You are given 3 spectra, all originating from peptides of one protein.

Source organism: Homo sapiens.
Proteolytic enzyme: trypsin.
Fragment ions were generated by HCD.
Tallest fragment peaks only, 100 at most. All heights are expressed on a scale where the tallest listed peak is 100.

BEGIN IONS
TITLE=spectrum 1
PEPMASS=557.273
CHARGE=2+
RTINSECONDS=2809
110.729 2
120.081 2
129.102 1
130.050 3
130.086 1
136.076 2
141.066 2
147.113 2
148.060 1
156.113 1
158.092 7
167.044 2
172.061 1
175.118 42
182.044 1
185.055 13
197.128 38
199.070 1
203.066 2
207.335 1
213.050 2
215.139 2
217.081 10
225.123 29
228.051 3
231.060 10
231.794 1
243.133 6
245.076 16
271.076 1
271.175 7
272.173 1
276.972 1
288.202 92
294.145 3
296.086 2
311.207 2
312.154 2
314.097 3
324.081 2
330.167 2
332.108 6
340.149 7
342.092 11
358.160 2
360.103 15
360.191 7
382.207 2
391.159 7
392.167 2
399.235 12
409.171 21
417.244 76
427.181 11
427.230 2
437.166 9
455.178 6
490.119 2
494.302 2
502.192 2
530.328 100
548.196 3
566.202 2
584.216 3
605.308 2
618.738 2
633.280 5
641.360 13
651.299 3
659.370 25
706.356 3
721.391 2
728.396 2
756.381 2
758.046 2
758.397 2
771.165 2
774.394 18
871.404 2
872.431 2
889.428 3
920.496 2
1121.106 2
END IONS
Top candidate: [-17.0265]-QLDDEIELR
Conf.: 99%
Fragment ions:
ion	m/z
y(1)	175.118
y(2)	288.202
y(3)	417.244
y(4)	530.328
y(5)	659.370
y(6)	774.394
y(7)	889.428
b(2)	225.123
b(3)	340.149
b(4)	455.178
b(5)	584.216
y(1)-NH3	158.092
y(2)-NH3	271.175
y(3)-H2O	399.235
y(5)-H2O	641.360
y(6)-H2O	756.381
b(4)-H2O	437.166
b(5)-H2O	566.202
a(2)	197.128
a(3)	312.154
a(4)	427.181
int. DD-CO	203.066
int. EI-CO	215.139
int. DE-CO	217.081
int. DD	231.060
int. EI	243.133
int. DE	245.076
int. DDE-H2O	342.092
int. DEI	358.160
int. DDE	360.103

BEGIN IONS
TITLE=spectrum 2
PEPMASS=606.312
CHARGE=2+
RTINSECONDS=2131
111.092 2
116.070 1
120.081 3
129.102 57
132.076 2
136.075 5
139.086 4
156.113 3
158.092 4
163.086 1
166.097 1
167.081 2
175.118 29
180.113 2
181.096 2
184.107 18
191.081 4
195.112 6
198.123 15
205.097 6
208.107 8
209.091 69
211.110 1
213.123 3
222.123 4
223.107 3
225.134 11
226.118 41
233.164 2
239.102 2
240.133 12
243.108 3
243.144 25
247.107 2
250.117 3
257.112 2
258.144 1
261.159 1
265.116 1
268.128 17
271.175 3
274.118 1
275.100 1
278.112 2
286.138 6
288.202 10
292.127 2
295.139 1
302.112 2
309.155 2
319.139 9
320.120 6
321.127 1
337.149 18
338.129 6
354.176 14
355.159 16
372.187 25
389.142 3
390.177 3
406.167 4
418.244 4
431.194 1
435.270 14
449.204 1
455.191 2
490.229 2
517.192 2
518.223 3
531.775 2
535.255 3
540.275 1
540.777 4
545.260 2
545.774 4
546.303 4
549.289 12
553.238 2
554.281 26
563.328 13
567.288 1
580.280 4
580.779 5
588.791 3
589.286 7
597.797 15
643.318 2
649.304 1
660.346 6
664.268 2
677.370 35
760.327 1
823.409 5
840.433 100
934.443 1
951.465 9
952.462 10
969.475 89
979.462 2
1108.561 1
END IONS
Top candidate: NKEYNQFLR
Conf.: 99%
Fragment ions:
ion	m/z
y(1)	175.118
y(2)	288.202
y(3)	435.270
y(4)	563.328
y(5)	677.370
y(6)	840.433
y(7)	969.475
y(8)^2	549.289
b(2)	243.144
b(3)	372.187
b(4)	535.255
b(4)^2	268.128
y(1)-NH3	158.092
y(2)-NH3	271.175
y(3)-NH3	418.244
y(4)-NH3	546.303
y(5)-NH3	660.346
y(6)-NH3	823.409
y(7)-H2O	951.465
y(8)-NH3^2	540.777
b(2)-H2O	225.134
b(2)-NH3	226.118
b(3)-H2O	354.176
b(3)-NH3	355.159
b(4)-NH3	518.223
b(6)-NH3	760.327
parent-NH3^2	597.797
int. FL-CO	233.164
int. KE-H2O	240.133
int. NQ	243.108
int. YN-CO	250.117
int. KE	258.144
int. FL	261.159
int. YN	278.112
int. NQF	390.177
int. YNQF	553.238
immonium F	120.081
immonium Y	136.075
y(7)-H2O+i	952.462

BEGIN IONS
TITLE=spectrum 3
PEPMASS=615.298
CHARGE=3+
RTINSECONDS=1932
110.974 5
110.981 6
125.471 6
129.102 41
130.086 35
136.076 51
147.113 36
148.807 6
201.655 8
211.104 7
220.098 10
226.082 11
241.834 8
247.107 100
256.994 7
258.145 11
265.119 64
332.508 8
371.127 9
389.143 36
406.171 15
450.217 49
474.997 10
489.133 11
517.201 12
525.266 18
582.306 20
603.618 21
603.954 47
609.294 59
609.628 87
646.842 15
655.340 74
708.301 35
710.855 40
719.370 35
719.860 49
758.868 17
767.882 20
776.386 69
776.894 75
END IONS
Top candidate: EYNQFLRGKEESSEK
Conf.: 99%
Fragment ions:
ion	m/z
y(1)	147.113
y(4)	450.217
y(6)	708.301
y(9)^2	525.266
y(11)^2	655.340
y(12)^2	719.370
y(13)^2	776.386
y(1)-H2O	129.102
y(1)-NH3	130.086
y(2)-H2O	258.145
y(12)-NH3^2	710.855
y(13)-NH3^2	767.882
b(3)-H2O	389.143
b(4)-H2O	517.201
a(2)	265.119
parent-H2O^3	609.294
parent-NH3^3	609.628
int. YNQ	406.171
immonium Y	136.076
y(13)^2+i	776.894

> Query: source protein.
Centrosome and spindle pole-associated protein 1 (CSPP1, Q1MSJ5).

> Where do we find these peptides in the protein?
NKEYNQFLR (180-188), EYNQFLRGKEESSEK (182-196), QLDDEIELR (263-271).

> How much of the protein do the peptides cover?
26 of 1256 residues; coverage 2%.